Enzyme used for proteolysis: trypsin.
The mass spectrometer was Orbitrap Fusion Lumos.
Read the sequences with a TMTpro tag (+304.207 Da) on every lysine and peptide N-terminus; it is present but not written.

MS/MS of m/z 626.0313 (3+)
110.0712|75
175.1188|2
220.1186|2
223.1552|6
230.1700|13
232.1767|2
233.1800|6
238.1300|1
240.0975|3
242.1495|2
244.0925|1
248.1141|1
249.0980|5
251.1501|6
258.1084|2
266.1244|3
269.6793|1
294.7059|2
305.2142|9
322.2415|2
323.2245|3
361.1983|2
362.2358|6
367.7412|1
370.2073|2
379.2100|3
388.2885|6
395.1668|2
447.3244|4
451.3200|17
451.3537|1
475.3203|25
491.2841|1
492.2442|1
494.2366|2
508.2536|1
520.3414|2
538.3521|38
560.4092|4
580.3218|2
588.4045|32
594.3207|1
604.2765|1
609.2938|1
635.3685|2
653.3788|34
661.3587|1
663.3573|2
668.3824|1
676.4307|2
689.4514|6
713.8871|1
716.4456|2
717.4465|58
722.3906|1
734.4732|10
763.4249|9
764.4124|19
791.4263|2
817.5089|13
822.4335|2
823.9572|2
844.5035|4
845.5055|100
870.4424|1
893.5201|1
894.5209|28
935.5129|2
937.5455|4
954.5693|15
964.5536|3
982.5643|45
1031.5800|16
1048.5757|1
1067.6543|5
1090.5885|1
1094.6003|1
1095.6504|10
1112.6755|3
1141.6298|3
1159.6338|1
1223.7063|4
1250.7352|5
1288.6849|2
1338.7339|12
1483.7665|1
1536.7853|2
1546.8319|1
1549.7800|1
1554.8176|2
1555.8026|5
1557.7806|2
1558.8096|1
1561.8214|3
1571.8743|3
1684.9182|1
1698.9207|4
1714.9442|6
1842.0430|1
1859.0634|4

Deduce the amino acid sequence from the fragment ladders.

Taking the precursor at m/z 626.0313 with its charge of 3+, we get a neutral mass of 1875.072 Da.

y series, C-terminal end first, starting from the mass of water plus a proton (19.018):
y1 451.3200: +432.3022 = K(+304.21)
y2 538.3521: +87.0321 = S
y3 653.3788: +115.0267 = D
y5 894.5209: +241.1421 = a gap that may be L/I + Q (this step gives no order)
y6 1031.5800: +137.0591 = H
y7 1159.6338: +128.0538 = Q
y8 1288.6849: +129.0511 = E
From the final y ion to the whole peptide (MH+): 587.39 = residues not identified by this step

b-ion series, N-terminus onward, starting at 1.007 (a proton):
b1 362.2358: +361.2285 = G with the terminal +304.21
b2 475.3203: +113.0845 = L/I
b3 588.4045: +113.0842 = L/I
b4 717.4465: +129.0420 = E
b5 845.5055: +128.0590 = Q
b6 982.5643: +137.0588 = H
b7 1095.6504: +113.0861 = L/I
b8 1223.7063: +128.0559 = Q
b9 1338.7339: +115.0276 = D
Gap from the last b ion to MH+ - H2O: 519.33 = a gap that may be K(+304.21) + S (this step gives no order)

The matched peptide reads GLLEQHLQDSK and has a calculated mass of 1875.071 Da. Telling L from I takes more than these masses.

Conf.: 99%
Annotation: 451.3200: y1 | 538.3521: y2 | 269.6793: y2(2+) | 653.3788: y3 | 894.5209: y5 | 1031.5800: y6 | 1159.6338: y7 | 580.3218: y7(2+) | 1288.6849: y8 | 362.2358: b1 | 475.3203: b2 | 588.4045: b3 | 717.4465: b4 | 845.5055: b5 | 982.5643: b6 | 1095.6504: b7 | 1223.7063: b8 | 1338.7339: b9 | 520.3414: y2-H2O | 635.3685: y3-H2O | 763.4249: y4-H2O | 764.4124: y4-NH3 | 1141.6298: y7-H2O | 964.5536: b6-H2O | 661.3587: b9-NH3(2+) | 447.3244: a2 | 560.4092: a3 | 689.4514: a4 | 817.5089: a5 | 954.5693: a6 | 1067.6543: a7 | 223.1552: int. HL-CO | 238.1300: int. QH-CO | 240.0975: int. EQ-H2O | 242.1495: int. LQ | 244.0925: int. QD | 251.1501: int. HL | 258.1084: int. EQ | 266.1244: int. QH | 379.2100: int. QHL | 395.1668: int. EQH | 494.2366: int. HLQD | 508.2536: int. LEQH | 110.0712: imm. H | 305.2142: cleaved tag